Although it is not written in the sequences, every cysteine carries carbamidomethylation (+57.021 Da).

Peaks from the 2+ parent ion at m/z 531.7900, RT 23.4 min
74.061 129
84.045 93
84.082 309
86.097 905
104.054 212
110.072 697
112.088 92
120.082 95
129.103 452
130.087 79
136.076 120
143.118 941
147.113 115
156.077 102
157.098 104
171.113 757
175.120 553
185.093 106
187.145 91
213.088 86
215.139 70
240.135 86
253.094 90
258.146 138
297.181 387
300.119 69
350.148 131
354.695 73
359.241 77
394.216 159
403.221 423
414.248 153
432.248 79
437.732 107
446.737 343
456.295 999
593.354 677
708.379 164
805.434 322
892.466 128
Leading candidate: GLSPDHPAIR, 99%
Modified residues: none
Theoretical neutral mass: 1061.5618 Da
Bond coverage: 7 of 9
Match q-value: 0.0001
From protein: Pyruvate:ferredoxin (Flavodoxin) oxidoreductase (nifJ, Q1Q552)
Residues: 207-216
Species: Kuenenia stuttgartiensis
Peaks accounted for:
86.097,imm. L/I
110.072,imm. H
112.088,imm. R-NH3
143.118,a2
157.098,internal SP-CO
171.113,b2
175.120,y1
185.093,internal SP
213.088,internal PD
240.135,b3-H2O
253.094,internal DH
258.146,b3
297.181,y5 2+
300.119,internal SPD
350.148,internal PDH
354.695,y6 2+
359.241,y3
394.216,y7-H2O 2+
403.221,y7 2+
437.732,y8-H2O 2+
446.737,y8 2+
456.295,y4
593.354,y5
708.379,y6
805.434,y7
892.466,y8

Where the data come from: Species in the dataset: Candidatus Kuenenia stuttgartensis and Candidatus Brocadia sapporoensis. Recorded for this sample: material: enrichment culture biomass. Proteins were digested with trypsin. Note that the data were acquired on Q Exactive with HCD fragmentation.